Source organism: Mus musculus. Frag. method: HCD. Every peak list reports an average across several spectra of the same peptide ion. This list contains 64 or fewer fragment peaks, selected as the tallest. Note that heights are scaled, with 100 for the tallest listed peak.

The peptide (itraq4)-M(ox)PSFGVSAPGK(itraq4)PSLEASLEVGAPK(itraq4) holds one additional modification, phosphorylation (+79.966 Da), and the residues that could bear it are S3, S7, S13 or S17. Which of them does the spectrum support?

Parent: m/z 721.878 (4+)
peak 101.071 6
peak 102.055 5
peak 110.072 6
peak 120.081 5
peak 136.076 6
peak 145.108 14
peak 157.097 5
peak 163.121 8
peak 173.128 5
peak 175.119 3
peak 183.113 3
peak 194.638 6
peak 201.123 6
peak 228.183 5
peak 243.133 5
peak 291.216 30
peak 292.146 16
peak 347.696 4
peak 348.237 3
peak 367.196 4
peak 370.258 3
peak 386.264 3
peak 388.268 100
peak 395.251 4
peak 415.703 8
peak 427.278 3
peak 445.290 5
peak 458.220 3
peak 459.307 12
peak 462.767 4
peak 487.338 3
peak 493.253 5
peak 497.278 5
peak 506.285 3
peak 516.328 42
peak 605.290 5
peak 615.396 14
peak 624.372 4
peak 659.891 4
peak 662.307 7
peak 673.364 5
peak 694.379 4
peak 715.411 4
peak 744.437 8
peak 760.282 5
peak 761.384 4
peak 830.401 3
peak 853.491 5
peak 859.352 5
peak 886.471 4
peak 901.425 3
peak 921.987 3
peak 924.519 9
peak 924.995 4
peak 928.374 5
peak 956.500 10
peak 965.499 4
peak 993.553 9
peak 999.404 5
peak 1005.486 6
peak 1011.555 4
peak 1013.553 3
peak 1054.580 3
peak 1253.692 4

Looking at b5 at 760.282 and b6 at 859.352, the match is with S3, not with S7. S3 fits b5 at 760.282 and b6 at 859.352; the alternative, S13, fails to. S3 accounts for b5 at 760.282 and b6 at 859.352, which S17 cannot do. So it is S3: (itraq4)-M(ox)PS(ph)FGVSAPGK(itraq4)PSLEASLEVGAPK(itraq4).

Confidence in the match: 0.99
Fragment annotation: 388.268: y2 | 516.328: y4 | 291.216: y1 | 292.146: b1 | 615.396: y5 | 145.108: cleaved tag | 459.307: y3 | 744.437: y6 | 662.307: b5-H3PO4 | 1005.486: b17-H2O^2 | 194.638: y2^2 | 201.123: int. SL | 999.404: b8-H2O | 243.133: int. LE | 859.352: b6 | 102.055: imm. E | 928.374: b7-H2O | 673.364: b11-H3PO4^2 | 157.097: int. GV | 120.081: imm. F | 760.282: b5 | 605.290: b4-H3PO4 | 173.128: int. SL-CO | 761.384: b6-H3PO4 | 886.471: b15-H3PO4^2 | 965.499: b17-H3PO4^2 | 458.220: b3-H3PO4 | 427.278: int. PGK(itraq4) | 921.987: b16-H3PO4^2 | 370.258: y2-H2O | 183.113: int. SL-H2O